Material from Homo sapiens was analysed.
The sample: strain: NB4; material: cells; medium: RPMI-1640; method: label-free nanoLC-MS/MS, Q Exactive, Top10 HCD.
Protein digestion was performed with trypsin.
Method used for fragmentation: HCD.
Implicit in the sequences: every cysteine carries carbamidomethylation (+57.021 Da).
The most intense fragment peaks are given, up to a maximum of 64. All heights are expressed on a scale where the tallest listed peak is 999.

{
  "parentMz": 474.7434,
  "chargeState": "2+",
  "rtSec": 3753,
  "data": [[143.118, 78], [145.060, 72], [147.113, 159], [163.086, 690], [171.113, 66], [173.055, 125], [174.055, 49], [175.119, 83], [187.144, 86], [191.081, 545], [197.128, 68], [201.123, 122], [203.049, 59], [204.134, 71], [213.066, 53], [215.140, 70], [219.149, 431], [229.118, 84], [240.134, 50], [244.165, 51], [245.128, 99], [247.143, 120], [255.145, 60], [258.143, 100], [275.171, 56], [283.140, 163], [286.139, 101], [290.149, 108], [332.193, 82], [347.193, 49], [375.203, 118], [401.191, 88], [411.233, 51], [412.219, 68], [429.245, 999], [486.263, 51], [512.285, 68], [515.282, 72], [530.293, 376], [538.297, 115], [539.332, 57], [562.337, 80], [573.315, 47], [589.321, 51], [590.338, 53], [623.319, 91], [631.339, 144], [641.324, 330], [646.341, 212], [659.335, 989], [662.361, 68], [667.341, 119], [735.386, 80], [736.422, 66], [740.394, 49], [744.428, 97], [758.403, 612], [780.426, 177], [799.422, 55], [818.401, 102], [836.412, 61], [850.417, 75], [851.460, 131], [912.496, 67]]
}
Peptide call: (carb)-FVETPGQK
Match confidence: 99%
Modified residues: carbamylation on the N-terminus
Elemental formula: C42H65N11O14
Precursor error: +1.1 ppm
Taxon: Homo sapiens
Order not fixed by the main ion series: none
Peak labels:
147.113 y1+ +K
275.171 y2+ +Q
332.193 y3+ +G
429.245 y4+ +P
530.293 y5+ +T
659.335 y6+ +E
758.403 y7+ +V
191.081 b1+ +(carb)-F
290.149 b2+ +V
258.143 y2-NH3+
411.233 y4-H2O+
412.219 y4-NH3+
512.285 y5-H2O+
641.324 y6-H2O+
740.394 y7-H2O+
163.086 a1+
201.123 VE-CO internal
229.118 VE internal
283.140 PGQ internal